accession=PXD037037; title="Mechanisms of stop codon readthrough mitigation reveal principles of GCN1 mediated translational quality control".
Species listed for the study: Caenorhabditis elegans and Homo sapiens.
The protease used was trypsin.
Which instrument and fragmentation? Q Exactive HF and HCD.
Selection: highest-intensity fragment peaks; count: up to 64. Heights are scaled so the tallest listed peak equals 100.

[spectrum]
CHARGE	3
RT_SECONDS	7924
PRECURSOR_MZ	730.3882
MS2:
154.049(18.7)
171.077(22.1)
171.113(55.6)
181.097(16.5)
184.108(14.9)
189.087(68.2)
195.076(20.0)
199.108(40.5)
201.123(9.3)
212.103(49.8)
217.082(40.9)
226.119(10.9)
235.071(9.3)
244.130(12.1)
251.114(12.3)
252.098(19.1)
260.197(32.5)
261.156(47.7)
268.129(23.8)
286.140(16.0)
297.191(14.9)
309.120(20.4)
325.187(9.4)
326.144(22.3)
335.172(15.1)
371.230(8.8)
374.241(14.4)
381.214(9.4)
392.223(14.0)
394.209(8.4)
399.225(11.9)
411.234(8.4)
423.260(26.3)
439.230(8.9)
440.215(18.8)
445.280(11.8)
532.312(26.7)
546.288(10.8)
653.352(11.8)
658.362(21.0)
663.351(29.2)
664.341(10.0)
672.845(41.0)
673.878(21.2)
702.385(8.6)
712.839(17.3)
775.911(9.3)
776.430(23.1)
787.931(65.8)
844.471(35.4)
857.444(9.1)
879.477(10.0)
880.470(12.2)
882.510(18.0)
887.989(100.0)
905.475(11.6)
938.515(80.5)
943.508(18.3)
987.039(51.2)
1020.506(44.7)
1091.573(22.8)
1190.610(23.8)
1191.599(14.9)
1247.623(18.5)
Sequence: SEPTSLIDRVPNGGITEYIK
ID confidence: 0.99
Mods: none
Error: +2.4 ppm
Share of listed intensity explained: 44%
Order taken from the database: S1-E2, I7-D8, R9-V10, P11-N12, G13-I15, T16-E17, I19-K20
Explained peaks: 189.087 = a2; 217.082 = b2; 260.197 = y2; 286.140 = a3; 326.144 = int. PNGG; 399.225 = int. PTSL; 423.260 = y3; 439.230 = int. PNGGI; 546.288 = y10 2+; 653.352 = y5; 658.362 = y18 3+; 673.878 = y12 2+; 787.931 = y14 2+; 844.471 = y15 2+; 879.477 = y16-NH3 2+; 880.470 = y8; 887.989 = y16 2+; 938.515 = y17 2+; 987.039 = y18 2+; 1091.573 = y10